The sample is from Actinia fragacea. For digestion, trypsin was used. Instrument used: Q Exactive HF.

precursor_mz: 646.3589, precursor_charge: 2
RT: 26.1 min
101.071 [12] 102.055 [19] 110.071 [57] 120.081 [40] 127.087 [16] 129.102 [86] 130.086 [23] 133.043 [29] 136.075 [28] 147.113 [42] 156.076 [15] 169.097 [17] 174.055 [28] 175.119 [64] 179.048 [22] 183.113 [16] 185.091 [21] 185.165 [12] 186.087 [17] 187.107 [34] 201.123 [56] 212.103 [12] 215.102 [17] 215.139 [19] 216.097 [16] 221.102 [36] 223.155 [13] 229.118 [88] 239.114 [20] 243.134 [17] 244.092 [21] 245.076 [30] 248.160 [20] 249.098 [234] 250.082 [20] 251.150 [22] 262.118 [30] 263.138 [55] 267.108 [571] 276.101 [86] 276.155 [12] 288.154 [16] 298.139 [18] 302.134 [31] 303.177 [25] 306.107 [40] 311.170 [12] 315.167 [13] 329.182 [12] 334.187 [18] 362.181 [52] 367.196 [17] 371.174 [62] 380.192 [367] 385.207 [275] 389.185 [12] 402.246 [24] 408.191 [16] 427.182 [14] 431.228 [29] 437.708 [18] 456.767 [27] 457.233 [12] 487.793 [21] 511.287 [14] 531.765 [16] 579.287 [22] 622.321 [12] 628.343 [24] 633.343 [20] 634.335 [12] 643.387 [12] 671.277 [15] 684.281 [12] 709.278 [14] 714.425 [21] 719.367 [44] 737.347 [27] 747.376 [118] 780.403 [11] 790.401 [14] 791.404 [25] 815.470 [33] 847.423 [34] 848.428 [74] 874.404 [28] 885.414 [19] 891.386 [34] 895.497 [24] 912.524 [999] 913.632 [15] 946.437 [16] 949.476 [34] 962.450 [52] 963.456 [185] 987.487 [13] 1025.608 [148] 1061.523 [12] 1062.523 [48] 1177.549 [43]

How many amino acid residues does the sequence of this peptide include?
Residue count: 11.

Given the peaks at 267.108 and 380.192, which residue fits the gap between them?
Here the gap is 113.084, a match for leucine or isoleucine (L/I) with its residue mass of 113.084.

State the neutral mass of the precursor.
In daltons, 1290.703, from (m/z − 1.00728) × 2.

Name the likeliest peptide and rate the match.
1) EHIPTAQLVQR (prob. 99%)

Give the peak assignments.
y1+	175.12
y2+	303.18
y3+	402.25
y5+	643.39
y6+	714.43
y7+	815.47
y8+	912.52
y8++	456.77
y9+	1025.61
b2+	267.11
b3+	380.19
y8-NH3+	895.50
b2-H2O+	249.10
b3-H2O+	362.18
a1+	102.06
a2+	239.11
internal-HI-CO	223.16
internal-HI	251.15
internal-PTAQL	511.29
imm. Q	101.07
imm. H	110.07

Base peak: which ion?
You are looking at y8+ at m/z 912.524, which corresponds to the last 8 residues (PTAQLVQR), charge 1+.

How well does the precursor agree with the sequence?
The theoretical value, m/z 646.3595, yields a relative error of -0.9 ppm.